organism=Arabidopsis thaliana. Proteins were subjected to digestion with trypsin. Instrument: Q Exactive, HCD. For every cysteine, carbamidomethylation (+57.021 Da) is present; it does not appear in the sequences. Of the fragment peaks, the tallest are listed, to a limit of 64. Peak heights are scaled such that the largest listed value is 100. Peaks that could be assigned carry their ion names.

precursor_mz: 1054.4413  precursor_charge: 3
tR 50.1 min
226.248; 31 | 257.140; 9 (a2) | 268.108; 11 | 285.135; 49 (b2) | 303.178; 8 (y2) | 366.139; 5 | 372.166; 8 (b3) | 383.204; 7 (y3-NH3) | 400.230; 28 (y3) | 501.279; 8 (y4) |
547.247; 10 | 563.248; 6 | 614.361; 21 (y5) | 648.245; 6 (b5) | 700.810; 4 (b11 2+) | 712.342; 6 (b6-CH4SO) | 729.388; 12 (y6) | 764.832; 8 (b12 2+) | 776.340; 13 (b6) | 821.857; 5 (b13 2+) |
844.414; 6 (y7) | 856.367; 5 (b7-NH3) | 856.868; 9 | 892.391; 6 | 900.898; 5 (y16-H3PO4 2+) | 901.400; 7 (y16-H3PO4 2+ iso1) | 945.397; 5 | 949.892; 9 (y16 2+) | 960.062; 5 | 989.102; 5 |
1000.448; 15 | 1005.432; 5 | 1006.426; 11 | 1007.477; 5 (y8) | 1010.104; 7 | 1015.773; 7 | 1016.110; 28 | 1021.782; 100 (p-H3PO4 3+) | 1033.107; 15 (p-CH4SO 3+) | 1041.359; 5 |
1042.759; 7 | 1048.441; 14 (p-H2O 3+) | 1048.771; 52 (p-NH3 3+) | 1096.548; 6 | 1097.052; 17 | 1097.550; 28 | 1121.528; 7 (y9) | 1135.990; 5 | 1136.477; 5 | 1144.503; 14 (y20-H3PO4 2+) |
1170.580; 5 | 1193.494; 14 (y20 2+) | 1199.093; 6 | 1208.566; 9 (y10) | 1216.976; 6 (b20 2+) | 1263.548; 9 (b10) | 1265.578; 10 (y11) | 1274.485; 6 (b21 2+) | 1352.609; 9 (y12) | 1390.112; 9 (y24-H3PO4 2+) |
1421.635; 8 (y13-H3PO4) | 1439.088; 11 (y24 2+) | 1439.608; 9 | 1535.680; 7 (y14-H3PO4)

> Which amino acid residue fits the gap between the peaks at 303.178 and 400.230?
A residue mass of 97.053, that of proline (P), matches the observed gap of 97.052.

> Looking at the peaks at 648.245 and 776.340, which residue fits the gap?
The distance between the peaks is 128.095, which fits the residue mass of lysine (K), 128.095.

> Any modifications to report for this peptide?
Yes, it has oxidation on M4 and phosphorylation on S14.

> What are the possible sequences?
1. FHSM(+15.99)EKPQFDHQNS(+79.97)SGSNYDDLTPQR (0.95)

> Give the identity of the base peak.
The annotation at m/z 1021.782 is p-H3PO4 3+, which stands for the whole peptide after loss of phosphoric acid.

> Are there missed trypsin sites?
No, none.